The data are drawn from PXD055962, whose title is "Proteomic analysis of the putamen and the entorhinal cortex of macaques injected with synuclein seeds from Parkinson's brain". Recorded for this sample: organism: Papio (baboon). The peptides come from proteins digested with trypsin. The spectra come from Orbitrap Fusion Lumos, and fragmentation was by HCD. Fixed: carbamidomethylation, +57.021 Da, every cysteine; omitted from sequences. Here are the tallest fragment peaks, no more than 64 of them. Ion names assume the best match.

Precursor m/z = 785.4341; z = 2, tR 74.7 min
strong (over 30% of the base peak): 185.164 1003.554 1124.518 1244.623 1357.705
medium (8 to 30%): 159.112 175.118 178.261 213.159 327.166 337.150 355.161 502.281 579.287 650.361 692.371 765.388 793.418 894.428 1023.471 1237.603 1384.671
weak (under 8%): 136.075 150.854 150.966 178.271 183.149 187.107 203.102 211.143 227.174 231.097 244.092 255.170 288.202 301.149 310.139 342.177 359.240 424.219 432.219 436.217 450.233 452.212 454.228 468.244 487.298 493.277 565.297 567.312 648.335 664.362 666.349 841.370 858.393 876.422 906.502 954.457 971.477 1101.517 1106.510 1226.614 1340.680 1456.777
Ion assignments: 175.12 = y_1 +R, 432.22 = y_3 +QE, 579.29 = y_4 +F, 692.37 = y_5 +I, 793.42 = y_6 +T, 906.50 = y_7 +I, 1003.55 = y_8 +P, 502.28 = y_8²⁺, 1244.62 = y_11 +N[Ammonia-loss]GS, 1357.71 = y_12 +I, 1456.78 = y_13 +V, 213.16 = b_2 +LV, 567.31 = b_6, 664.36 = b_7 +P, 493.28 = y_8-H2O²⁺, 565.30 = y_10-H2O²⁺, 1226.61 = y_11-H2O, 1340.68 = y_12-NH3, 185.16 = a_2, 183.15 = int(PI-CO), 211.14 = int(PI), 355.16 = int(IN[Ammonia-loss]GS)
Call: LVIN[Ammonia-loss]GSPITIFQER
How sure: 70%
Precursor neutral mass: 1568.854 Da